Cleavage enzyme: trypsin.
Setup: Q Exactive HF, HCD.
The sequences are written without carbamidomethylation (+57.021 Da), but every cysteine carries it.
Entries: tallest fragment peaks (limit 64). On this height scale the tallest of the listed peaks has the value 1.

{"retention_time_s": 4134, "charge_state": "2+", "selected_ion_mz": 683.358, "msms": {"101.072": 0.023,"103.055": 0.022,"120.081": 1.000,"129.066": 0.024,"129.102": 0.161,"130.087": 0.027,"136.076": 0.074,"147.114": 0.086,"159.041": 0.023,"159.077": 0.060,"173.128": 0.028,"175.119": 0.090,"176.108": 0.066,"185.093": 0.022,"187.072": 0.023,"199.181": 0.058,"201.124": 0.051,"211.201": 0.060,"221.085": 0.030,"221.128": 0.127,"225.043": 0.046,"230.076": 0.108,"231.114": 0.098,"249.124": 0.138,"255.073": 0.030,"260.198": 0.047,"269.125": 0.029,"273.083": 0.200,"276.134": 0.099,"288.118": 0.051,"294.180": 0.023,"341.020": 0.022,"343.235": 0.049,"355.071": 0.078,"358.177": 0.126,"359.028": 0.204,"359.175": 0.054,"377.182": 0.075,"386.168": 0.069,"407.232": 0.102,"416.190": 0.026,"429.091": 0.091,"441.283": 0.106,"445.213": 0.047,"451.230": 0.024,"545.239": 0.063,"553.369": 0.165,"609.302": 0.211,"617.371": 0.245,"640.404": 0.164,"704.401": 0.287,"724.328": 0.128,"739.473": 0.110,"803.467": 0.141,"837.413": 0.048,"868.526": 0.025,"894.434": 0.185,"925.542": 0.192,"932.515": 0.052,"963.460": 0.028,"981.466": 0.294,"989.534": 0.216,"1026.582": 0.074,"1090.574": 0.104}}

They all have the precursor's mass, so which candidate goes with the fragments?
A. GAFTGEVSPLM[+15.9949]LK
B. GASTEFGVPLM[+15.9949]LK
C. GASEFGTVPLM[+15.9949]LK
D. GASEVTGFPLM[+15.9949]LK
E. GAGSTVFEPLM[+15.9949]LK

Answer: A (GAFTGEVSPLM[+15.9949]LK). Ion types: b and y; matched: 12 for A, 5 for B, 5 for C, 5 for D and 5 for E.

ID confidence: 0.99
Peak labels: 101.072: a2 | 120.081: Imm-F | 129.066: b2 | 129.102: y1-H2O | 130.087: y1-NH3 | 147.114: y1 | 260.198: y2 | 276.134: b3 | 288.118: int(TGE) | 343.235: y3-CH4SO | 358.177: int(PLM[+15.9949]) | 359.175: b4-H2O | 377.182: b4 | 407.232: y3 | 416.190: b5-H2O | 445.213: int(SPLM[+15.9949]) | 545.239: b6-H2O | 553.369: y5-CH4SO | 617.371: y5 | 640.404: y6-CH4SO | 704.401: y6 | 739.473: y7-CH4SO | 803.467: y7 | 925.542: y9-CH4SO | 932.515: y8 | 989.534: y9 | 1026.582: y10-CH4SO | 1090.574: y10